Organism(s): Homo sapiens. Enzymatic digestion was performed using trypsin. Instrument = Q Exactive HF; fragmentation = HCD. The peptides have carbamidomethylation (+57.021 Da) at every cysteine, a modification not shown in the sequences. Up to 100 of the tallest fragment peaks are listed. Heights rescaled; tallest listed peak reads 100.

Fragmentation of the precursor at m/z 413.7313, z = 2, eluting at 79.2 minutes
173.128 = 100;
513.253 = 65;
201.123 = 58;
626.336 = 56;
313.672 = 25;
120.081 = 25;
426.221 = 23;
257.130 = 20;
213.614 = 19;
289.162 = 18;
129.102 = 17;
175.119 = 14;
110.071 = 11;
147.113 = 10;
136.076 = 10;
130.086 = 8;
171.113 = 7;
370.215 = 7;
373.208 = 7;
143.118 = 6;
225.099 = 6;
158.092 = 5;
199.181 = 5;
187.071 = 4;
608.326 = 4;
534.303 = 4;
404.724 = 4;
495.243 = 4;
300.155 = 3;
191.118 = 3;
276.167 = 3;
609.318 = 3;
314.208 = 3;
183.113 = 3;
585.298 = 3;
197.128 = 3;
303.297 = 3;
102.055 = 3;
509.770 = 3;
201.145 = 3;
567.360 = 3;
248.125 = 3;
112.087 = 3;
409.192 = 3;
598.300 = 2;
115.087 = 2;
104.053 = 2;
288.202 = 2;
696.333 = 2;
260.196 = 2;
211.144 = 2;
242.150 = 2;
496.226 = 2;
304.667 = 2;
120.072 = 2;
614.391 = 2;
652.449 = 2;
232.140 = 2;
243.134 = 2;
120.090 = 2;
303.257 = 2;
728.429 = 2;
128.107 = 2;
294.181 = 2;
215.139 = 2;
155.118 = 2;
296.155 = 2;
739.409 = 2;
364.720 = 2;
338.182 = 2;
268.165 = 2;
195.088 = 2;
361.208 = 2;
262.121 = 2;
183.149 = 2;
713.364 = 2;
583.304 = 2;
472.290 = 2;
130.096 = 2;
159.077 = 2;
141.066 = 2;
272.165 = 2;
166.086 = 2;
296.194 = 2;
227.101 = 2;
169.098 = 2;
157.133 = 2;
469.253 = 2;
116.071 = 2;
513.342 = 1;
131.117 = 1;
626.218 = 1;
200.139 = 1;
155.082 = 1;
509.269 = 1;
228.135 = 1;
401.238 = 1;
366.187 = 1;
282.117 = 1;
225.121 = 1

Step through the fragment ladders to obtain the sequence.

Charge 2+ and m/z 413.7313 put the neutral mass of the precursor at 825.448 Da.

The y ions, taken from the C-terminus, build up from water plus a proton (19.018):
y1 175.119: +156.101 = R
y2 232.140: +57.021 = G
y3 289.162: +57.022 = G
y4 426.221: +137.059 = H
y5 513.253: +87.032 = S
y6 626.336: +113.083 = L/I
Whole peptide (MH+) minus the last y ion: 200.12 = a gap that may be L/I + S, or T + V (this step gives no order)

Starting from a proton (1.007), the b series reads from the N-terminus:
b2 201.123: +200.116 = a gap that may be L/I + S, or T + V (this step gives no order)
b3 314.208: +113.085 = L/I
b4 401.238: +87.030 = S

Together the steps give {200.116}LSHGGR, with each open stretch written as its mass. Mass does not tell L from I, so L stands for either.

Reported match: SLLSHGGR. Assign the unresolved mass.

- SL: calculated 200.116, observed 200.116
The whole peptide comes to 825.446 Da, against 825.448 measured.

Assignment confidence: 0.99
Fragment ions: 110.071: imm. H, 112.087: imm. R-NH3, 158.092: y1-NH3, 173.128: a2, 175.119: y1, 183.113: b2-H2O, 195.088: internal-HG, 201.123: b2, 213.614: y4++, 225.099: internal-SH, 232.140: y2, 248.125: y5-H2O++, 257.130: y5++, 289.162: y3, 296.194: b3-H2O, 304.667: y6-H2O++, 313.672: y6++, 314.208: b3, 338.182: internal-LSH, 361.208: y7-H2O++, 370.215: y7++, 401.238: b4, 404.724: prec-H2O++, 409.192: y4-NH3, 426.221: y4, 495.243: y5-H2O, 496.226: y5-NH3, 513.253: y5, 608.326: y6-H2O, 626.336: y6